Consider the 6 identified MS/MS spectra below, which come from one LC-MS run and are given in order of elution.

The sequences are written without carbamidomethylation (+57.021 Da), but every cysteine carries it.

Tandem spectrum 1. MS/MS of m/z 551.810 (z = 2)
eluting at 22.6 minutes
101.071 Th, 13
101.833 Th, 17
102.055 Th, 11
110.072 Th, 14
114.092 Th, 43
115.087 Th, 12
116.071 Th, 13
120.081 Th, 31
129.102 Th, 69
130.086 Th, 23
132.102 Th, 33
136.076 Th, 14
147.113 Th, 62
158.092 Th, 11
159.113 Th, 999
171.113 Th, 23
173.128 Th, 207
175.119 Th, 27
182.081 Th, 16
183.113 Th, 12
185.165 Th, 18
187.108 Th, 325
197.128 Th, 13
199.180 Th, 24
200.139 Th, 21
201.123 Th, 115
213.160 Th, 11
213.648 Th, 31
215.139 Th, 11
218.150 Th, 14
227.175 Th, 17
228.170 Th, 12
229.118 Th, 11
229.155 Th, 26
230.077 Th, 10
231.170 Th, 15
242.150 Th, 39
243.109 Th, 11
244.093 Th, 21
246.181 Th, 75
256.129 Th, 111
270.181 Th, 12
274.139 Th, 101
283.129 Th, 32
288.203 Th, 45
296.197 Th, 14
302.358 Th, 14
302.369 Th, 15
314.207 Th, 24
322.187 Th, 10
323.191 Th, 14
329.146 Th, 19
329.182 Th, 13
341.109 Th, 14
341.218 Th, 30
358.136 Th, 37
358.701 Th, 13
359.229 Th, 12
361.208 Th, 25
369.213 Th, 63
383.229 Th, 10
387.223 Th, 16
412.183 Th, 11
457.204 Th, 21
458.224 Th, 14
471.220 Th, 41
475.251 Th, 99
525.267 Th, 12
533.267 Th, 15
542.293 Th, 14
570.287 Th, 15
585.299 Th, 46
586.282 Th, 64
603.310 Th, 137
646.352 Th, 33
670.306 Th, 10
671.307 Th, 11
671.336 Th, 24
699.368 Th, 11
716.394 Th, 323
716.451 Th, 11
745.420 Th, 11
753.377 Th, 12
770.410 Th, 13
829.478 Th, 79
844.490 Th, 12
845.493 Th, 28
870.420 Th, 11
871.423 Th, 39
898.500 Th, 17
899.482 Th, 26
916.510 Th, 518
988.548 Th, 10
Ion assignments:
147.113,y1
246.181,y2
361.208,y3
475.251,y4
603.310,y5
716.394,y6
358.701,y6++
829.478,y7
916.510,y8
187.108,b2
274.139,b3
387.223,b4
129.102,y1-H2O
130.086,y1-NH3
228.170,y2-H2O
229.155,y2-NH3
458.224,y4-NH3
585.299,y5-H2O
586.282,y5-NH3
699.368,y6-NH3
898.500,y8-H2O
899.482,y8-NH3
256.129,b3-H2O
369.213,b4-H2O
159.113,a2
359.229,a4
173.128,internal SL-CO
183.113,internal SL-H2O
199.180,internal LL-CO
201.123,internal SL
227.175,internal LL
230.077,internal ND
242.150,internal LQ
243.109,internal QN
296.197,internal SLL-H2O
314.207,internal SLL
329.146,internal NDV
358.136,internal QND
457.204,internal QNDV
471.220,internal LQND
101.071,imm(Q)
Best match: SVSLLQNDVK
Match probability: 99%
Modifications: none; Elemental formula: C47H83N13O17; Order taken from the database: S1-V2
Likely co-fragmented peptide: AGDLVIDGSVR (2+, m/z 551.30): y1 175.119, b3 244.093, y5 533.267, y6 646.352, y7 745.420

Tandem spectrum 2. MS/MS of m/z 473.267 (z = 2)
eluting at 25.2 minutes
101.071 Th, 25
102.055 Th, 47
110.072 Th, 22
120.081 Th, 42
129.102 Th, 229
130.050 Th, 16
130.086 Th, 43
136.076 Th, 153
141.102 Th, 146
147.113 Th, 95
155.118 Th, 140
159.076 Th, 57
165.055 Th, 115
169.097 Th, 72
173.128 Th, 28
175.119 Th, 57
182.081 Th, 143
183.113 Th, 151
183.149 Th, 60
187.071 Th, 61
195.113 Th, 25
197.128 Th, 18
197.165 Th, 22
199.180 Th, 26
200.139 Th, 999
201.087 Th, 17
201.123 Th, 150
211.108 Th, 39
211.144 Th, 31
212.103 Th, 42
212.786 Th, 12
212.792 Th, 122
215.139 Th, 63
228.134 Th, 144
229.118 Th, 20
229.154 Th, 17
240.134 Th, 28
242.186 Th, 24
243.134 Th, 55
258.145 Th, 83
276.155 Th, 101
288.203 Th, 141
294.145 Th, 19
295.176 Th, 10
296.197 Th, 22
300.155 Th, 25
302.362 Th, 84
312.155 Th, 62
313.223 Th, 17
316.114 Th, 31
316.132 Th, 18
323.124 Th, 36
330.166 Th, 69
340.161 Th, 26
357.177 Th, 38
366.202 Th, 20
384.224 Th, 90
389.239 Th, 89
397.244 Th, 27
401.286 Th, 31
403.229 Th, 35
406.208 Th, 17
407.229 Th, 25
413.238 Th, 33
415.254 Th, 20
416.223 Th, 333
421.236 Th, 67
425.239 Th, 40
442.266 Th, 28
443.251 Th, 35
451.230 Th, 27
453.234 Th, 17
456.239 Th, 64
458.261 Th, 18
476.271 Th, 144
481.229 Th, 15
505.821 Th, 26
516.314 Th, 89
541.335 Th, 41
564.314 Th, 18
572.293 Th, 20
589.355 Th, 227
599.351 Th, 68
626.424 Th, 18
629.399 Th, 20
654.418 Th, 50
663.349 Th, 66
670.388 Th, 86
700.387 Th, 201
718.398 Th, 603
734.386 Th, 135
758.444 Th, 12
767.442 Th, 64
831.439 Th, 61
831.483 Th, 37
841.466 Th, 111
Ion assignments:
147.113,y1
276.155,y2
389.239,y3
476.271,y4
589.355,y5
718.398,y6
831.483,y7
228.134,b2
357.177,b3
129.102,y1-H2O
130.086,y1-NH3
258.145,y2-H2O
458.261,y4-H2O
700.387,y6-H2O
211.108,b2-NH3
453.234,b4-NH3
200.139,a2
312.155,internal ELS-H2O
330.166,internal ELS
443.251,internal IELS
102.055,imm(E)
Best match: NIELSLEK
Match probability: 99%
Modifications: none; Elemental formula: C41H72N10O15; Order taken from the database: none
Likely co-fragmented peptide: LPAM[Oxidation]DLLR (2+, m/z 472.77): y1 175.119, b2 211.144, y2 288.203, y3 401.286, y4 516.314, y5 663.349, y6 734.386, y7 831.439

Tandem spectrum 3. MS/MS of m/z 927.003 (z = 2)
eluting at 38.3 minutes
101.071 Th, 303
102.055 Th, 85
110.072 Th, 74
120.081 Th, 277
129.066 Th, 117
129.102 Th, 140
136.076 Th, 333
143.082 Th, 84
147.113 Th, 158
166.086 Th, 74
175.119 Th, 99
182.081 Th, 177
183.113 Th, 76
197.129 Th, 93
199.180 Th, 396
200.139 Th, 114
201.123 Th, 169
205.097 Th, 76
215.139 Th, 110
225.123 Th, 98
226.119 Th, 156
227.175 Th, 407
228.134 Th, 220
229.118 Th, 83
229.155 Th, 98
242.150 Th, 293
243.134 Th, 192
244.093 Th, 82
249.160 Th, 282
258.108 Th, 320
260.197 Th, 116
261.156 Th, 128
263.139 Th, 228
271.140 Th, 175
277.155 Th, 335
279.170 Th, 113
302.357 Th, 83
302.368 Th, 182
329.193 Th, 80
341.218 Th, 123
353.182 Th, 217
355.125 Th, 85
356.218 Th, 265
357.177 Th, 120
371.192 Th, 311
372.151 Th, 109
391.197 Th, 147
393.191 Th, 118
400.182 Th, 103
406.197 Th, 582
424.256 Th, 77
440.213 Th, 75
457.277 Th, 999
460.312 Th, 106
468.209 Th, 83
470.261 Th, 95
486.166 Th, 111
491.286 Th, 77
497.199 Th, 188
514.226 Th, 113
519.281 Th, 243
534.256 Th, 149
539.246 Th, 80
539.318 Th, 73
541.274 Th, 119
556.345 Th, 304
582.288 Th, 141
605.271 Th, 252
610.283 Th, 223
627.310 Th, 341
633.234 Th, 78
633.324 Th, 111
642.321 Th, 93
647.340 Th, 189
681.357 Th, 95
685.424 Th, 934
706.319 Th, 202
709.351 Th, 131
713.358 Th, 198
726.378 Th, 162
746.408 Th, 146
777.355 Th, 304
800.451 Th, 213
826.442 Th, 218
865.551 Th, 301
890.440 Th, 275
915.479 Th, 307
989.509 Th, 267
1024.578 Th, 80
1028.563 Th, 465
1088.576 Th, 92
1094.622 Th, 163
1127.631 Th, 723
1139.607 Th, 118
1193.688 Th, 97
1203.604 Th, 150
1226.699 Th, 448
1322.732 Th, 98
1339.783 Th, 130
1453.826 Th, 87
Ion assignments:
147.113,y1
260.197,y2
460.312,y4
685.424,y6
800.451,y7
915.479,y8
1028.563,y9
1127.631,y10
1226.699,y11
1339.783,y12
1453.826,y13
143.082,b2
271.140,b3
400.182,b4
514.226,b5
627.310,b6
726.378,b7
129.102,y1-H2O
497.199,b5-NH3
610.283,b6-NH3
709.351,b7-NH3
357.177,internal ENL
372.151,internal QEN
539.318,internal PQSII
101.071,imm(Q)
102.055,imm(E)
Best match: AAQENLVVIDDPQSIIK
Match probability: 99%
Modifications: none; Elemental formula: C81H137N21O28; Order taken from the database: P12-Q13, S14-I15
Likely co-fragmented peptide: AGEMNFDVVIATPDAM[Oxidation]R (2+, m/z 926.93): b2 129.066, y1 175.119, b3 258.108, y3 393.191, y5 605.271, y6 706.319, y7 777.355, y8 890.440, y9 989.509, y10 1088.576, y11 1203.604

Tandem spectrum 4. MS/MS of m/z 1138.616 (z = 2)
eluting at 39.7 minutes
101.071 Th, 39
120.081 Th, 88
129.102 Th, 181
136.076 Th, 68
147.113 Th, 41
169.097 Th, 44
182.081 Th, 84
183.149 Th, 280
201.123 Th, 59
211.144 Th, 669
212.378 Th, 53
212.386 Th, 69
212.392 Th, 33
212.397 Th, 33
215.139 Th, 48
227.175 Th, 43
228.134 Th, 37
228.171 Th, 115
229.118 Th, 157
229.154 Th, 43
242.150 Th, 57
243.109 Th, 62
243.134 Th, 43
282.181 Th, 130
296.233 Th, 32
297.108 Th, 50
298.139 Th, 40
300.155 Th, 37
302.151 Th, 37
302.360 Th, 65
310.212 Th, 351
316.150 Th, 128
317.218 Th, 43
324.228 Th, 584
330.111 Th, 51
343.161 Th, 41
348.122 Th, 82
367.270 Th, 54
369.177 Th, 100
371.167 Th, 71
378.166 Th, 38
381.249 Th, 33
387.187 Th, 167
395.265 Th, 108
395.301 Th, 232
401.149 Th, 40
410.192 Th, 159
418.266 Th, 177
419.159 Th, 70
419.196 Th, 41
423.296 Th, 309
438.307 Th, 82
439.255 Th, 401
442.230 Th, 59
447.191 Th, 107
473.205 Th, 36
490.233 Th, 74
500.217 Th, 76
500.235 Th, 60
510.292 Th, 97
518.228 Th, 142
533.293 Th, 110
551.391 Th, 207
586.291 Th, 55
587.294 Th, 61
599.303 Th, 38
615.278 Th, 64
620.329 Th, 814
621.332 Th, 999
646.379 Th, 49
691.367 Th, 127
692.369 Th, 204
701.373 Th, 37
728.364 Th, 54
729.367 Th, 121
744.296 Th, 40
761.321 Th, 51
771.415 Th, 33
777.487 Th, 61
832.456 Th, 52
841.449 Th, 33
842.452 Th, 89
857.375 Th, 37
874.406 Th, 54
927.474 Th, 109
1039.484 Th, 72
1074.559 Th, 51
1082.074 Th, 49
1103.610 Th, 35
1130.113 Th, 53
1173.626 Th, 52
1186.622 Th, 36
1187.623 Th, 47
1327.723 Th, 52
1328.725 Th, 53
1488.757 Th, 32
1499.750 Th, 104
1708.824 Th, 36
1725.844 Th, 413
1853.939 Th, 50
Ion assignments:
147.113,y1
317.218,y3
418.266,y4
533.293,y5
646.379,y6
832.456,y7
1074.559,y9
1173.626,y10
1499.750,y13
1725.844,y15
1853.939,y16
927.474,y16++
1082.074,y19++
211.144,b2
324.228,b3
423.296,b4
551.391,b5
777.487,b7
1103.610,b10
129.102,y1-H2O
1708.824,y15-NH3
183.149,a2
296.233,a3
395.301,a4
1130.113,p-NH3++
310.212,internal PLV
387.187,internal IDTG
438.307,internal PLVK
101.071,imm(Q)
Best match: IPLVKPEPNDVNQWIDTGLK
Match probability: 99%
Modifications: none; Elemental formula: C104H166N26O31; Order taken from the database: P6-E7, P8-D10, N12-Q13, G18-L19

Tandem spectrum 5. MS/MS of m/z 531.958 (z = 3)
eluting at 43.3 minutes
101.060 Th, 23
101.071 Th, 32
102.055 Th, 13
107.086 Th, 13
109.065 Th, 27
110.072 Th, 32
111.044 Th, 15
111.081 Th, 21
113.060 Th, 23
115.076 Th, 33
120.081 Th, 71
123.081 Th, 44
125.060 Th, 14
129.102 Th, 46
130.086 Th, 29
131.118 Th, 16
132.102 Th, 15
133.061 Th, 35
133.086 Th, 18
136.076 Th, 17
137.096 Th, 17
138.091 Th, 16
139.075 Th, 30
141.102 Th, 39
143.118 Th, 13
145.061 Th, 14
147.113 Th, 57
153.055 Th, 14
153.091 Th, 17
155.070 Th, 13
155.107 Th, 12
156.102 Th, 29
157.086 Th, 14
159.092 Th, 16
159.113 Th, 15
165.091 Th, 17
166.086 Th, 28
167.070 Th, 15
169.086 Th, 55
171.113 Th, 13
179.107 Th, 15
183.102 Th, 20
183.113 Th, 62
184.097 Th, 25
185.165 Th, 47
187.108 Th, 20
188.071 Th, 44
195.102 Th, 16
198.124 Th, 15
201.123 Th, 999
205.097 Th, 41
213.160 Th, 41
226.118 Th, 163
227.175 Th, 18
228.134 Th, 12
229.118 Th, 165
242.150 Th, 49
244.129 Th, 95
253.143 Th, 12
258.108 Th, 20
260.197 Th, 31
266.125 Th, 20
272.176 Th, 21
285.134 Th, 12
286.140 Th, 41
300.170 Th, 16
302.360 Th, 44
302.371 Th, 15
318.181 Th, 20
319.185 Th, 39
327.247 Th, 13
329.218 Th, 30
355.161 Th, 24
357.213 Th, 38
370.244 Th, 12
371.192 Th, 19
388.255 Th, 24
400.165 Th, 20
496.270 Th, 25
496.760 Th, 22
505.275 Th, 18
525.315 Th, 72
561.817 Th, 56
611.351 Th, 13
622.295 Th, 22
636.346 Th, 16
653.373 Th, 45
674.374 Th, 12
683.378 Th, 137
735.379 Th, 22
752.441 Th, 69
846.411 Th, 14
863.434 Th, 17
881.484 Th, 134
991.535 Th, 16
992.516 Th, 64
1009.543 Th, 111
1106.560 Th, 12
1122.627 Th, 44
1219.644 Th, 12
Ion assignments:
147.113,y1
260.197,y2
388.255,y3
525.315,y4
653.373,y5
752.441,y6
881.484,y7
1009.543,y8
505.275,y8++
1122.627,y9
561.817,y9++
611.351,y10++
683.378,y12++
229.118,b2
286.140,b3
129.102,y1-H2O
130.086,y1-NH3
370.244,y3-H2O
636.346,y5-NH3
991.535,y8-H2O
992.516,y8-NH3
496.270,y8-H2O++
496.760,y8-NH3++
674.374,y12-H2O++
355.161,b4-H2O
201.123,a2
143.118,internal LG-CO
145.061,internal GS
159.113,internal SV-CO
171.113,internal LG
185.165,internal VI-CO
187.108,internal SV
213.160,internal VI
226.118,internal GSV-H2O
228.134,internal VQ
242.150,internal IQ
244.129,internal GSV
258.108,internal QE
266.125,internal QH
357.213,internal LGSV
371.192,internal IQE
101.071,imm(Q)
102.055,imm(E)
110.072,imm(H)
Best match: DLGSVIQEVQHQIK
Match probability: 99%
Modifications: none; Elemental formula: C69H116N20O23; Order taken from the database: D1-L2

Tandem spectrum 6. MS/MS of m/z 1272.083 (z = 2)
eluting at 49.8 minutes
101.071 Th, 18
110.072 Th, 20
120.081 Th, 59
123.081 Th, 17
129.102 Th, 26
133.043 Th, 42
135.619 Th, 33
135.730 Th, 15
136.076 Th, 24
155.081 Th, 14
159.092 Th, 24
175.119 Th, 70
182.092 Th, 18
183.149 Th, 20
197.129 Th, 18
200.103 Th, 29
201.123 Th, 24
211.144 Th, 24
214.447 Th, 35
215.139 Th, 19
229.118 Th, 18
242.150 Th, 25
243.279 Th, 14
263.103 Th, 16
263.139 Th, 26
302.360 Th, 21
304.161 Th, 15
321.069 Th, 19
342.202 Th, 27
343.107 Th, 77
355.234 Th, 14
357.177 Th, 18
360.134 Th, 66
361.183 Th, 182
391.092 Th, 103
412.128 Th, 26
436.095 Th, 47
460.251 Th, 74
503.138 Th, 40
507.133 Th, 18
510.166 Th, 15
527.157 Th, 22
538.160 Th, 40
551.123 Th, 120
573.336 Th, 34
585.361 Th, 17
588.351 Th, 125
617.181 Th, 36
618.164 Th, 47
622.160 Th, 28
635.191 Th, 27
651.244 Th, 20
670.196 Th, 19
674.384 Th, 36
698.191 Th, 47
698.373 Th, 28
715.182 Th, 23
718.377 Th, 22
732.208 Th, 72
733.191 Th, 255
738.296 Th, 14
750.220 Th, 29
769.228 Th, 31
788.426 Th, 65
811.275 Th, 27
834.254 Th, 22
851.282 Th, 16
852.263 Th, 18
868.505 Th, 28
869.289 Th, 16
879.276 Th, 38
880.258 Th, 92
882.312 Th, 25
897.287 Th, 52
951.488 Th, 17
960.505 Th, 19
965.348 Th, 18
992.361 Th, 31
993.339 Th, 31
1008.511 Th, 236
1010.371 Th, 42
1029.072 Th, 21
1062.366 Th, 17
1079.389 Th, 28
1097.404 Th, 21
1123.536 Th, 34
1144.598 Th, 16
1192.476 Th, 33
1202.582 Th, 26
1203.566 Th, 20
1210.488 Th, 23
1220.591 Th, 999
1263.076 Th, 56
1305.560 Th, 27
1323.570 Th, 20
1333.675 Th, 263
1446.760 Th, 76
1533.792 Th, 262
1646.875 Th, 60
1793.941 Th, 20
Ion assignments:
175.119,y1
304.161,y2
361.183,y3
460.251,y4
573.336,y5
674.384,y6
788.426,y7
951.488,y8
1008.511,y9
1123.536,y10
1220.591,y11
1333.675,y12
1446.760,y13
1533.792,y14
1646.875,y15
1793.941,y16
200.103,b2
360.134,b3
635.191,b5
750.220,b6
897.287,b7
1010.371,b8
1097.404,b9
1210.488,b10
1323.570,b11
1202.582,y11-H2O
1203.566,y11-NH3
182.092,b2-H2O
343.107,b3-NH3
503.138,b4-NH3
617.181,b5-H2O
618.164,b5-NH3
732.208,b6-H2O
733.191,b6-NH3
879.276,b7-H2O
880.258,b7-NH3
992.361,b8-H2O
993.339,b8-NH3
1079.389,b9-H2O
1192.476,b10-H2O
1305.560,b11-H2O
101.071,a1
869.289,a7
1263.076,p-H2O++
183.149,internal LP-CO
197.129,internal TL-H2O
201.123,internal IS
211.144,internal LP
215.139,internal TL
263.103,internal DF
321.069,internal CC
391.092,internal CDD
436.095,internal CCD
507.133,internal ACCD
538.160,internal CDDF
551.123,internal CCDD
120.081,imm(F)
133.043,imm(C(cam))
136.076,imm(Y)
Best match: QACCDDFISLLPDGYNTLVGER
Match probability: 99%
Modifications: only the fixed ones; Elemental formula: C108H167N29O38S2; Order taken from the database: Q1-A2, C4-D5

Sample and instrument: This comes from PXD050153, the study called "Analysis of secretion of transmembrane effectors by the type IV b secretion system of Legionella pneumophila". Derived from Legionella pneumophila. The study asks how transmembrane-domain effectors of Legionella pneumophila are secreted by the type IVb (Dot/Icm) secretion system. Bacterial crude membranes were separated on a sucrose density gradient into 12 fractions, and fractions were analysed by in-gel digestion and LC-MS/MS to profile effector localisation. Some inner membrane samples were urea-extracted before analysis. Digestion: trypsin. Instrument: Q Exactive; fragmentation: HCD.